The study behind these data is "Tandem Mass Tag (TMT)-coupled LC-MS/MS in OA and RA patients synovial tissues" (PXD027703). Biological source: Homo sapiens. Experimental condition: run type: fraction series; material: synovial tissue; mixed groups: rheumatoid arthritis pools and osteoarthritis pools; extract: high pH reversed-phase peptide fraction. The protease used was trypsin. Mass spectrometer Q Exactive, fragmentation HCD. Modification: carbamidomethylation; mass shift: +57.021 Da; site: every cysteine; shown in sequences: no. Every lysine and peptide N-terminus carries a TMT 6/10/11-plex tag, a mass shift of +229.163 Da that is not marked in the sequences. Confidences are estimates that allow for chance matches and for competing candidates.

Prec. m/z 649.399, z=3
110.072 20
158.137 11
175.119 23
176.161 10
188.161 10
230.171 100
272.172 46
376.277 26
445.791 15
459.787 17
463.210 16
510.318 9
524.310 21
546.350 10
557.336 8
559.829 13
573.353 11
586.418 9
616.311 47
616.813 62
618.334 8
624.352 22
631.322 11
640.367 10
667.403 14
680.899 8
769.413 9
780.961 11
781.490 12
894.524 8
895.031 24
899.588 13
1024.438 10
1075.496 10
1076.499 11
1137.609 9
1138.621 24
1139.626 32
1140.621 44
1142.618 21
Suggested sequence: KGHHEAEIKPL
How sure: 65%
Could also be: KGHHEAELKPL 35%
Marked peaks under the best match:
  110.072 Imm-H
  230.171 cleaved tag
  459.787 b4++
  524.310 b5++
  559.829 b6++
  586.418 y3
  624.352 b7++
  680.899 b8++
  899.588 y6